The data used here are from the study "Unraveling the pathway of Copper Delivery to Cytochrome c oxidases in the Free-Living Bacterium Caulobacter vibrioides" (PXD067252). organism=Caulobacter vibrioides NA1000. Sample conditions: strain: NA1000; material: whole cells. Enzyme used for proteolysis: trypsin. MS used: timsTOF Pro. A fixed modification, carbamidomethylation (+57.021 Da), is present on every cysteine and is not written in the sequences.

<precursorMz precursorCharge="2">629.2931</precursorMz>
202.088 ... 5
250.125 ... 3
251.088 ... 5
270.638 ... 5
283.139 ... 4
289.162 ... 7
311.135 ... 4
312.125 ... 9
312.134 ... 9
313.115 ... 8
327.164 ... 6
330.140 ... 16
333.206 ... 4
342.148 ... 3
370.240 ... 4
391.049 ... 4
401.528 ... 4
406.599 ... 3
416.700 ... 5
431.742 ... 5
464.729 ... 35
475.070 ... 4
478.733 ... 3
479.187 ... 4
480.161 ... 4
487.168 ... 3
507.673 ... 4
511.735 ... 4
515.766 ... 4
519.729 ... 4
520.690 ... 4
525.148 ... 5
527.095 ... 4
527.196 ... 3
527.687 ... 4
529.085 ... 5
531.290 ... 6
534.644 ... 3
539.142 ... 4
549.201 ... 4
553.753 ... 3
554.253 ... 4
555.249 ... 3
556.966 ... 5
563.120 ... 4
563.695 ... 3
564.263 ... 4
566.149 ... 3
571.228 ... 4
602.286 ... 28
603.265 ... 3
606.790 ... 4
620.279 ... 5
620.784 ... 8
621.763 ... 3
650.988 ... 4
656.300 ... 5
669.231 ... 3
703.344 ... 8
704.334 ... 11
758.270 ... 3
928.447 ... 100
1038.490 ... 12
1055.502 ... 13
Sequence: NSQPQTPSENR (90%)
Molecular formula: C49H80N18O21 | Theoretical neutral mass: 1256.5745 Da | Mass error: -2.3 ppm | Bonds covered: 4 of 10 | Protein: Beta-lactamase family protein (CCNA_03743, A0A0H3CD04) | Protein's organism: Caulobacter vibrioides
Labelled peaks:
ion	m/z
y2	289.16
b3-H2O	312.13
b3-NH3	313.12
internal-PQT	327.16
b3	330.14
y8 2+	464.73
b5	555.25
y5	602.29
parent-H2O 2+	620.28
parent-NH3 2+	620.78
b6	656.30
y6	703.34
y8	928.45
y9-H2O	1038.49